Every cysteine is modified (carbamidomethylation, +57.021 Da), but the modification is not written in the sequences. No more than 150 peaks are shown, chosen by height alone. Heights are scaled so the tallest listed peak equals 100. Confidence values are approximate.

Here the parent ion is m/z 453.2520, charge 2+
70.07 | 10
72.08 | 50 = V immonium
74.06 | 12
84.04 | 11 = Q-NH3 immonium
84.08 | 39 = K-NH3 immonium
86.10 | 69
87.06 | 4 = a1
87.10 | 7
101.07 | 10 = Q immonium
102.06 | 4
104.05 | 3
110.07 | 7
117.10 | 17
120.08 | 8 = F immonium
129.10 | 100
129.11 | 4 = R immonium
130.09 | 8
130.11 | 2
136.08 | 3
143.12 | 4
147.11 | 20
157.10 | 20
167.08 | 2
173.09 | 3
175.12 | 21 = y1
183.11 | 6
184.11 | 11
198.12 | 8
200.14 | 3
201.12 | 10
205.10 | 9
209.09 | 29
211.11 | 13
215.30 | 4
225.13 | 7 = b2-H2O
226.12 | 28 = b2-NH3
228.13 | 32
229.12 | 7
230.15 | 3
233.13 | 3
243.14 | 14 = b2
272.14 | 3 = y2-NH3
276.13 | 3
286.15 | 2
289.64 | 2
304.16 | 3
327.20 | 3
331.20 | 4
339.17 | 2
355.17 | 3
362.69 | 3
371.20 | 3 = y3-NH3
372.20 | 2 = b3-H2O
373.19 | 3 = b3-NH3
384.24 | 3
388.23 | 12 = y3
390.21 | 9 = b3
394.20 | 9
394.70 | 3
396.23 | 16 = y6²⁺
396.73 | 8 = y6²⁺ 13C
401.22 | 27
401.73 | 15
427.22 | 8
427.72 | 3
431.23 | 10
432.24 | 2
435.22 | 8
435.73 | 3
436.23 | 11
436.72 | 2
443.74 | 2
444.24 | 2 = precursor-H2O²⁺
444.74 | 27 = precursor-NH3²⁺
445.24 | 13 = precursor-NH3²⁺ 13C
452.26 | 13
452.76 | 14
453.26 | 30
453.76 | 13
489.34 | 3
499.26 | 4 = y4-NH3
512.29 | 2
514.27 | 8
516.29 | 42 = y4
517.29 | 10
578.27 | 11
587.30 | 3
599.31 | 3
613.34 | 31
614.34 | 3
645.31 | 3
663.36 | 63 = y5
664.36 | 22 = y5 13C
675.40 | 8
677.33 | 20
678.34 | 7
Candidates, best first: {"NKFQVNR": 0.98}
PTMs: none
Molecular formula: C39H64N14O11
Backbone bonds with an ion: 5 of 6
Neutral mass: 904.489 Da
Residues the ladder does not order: V5-N6

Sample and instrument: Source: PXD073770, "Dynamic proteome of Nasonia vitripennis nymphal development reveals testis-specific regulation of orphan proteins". Source species: Nasonia vitripennis. Enzyme used for proteolysis: trypsin. MS/MS acquired on Q Exactive HF.